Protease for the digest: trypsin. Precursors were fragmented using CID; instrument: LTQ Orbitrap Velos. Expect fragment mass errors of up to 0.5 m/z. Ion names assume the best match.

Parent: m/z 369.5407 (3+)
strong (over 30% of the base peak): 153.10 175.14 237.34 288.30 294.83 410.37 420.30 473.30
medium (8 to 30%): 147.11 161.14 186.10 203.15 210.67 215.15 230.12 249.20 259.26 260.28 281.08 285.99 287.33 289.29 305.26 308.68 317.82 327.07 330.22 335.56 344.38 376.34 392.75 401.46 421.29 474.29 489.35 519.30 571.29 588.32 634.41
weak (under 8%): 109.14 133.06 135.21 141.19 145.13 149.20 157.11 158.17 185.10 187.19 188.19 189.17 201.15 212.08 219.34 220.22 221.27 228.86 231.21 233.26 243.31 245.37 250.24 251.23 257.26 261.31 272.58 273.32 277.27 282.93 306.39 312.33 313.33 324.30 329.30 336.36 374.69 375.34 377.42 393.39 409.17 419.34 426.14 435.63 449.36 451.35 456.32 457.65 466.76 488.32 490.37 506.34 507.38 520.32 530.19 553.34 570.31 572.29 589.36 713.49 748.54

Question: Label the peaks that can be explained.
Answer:
y1: 175.14
y2: 288.30
y4: 473.30
y4++: 237.34
y5: 588.32
y5++: 294.83
y6++: 344.38
b1: 420.30
b2: 519.30
b3: 634.41
b5++: 410.37
y5-NH3: 571.29
b5-H2O++: 401.46
b1 13C: 421.29
y4 13C: 474.29
b2 13C: 520.32
y5-NH3 13C: 572.29
y5 13C: 589.36

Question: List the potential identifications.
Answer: [+304.2054]-DVDNALR
How sure: secure

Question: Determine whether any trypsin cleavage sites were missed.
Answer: None present.

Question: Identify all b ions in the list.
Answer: b1, b2, b3 and b5.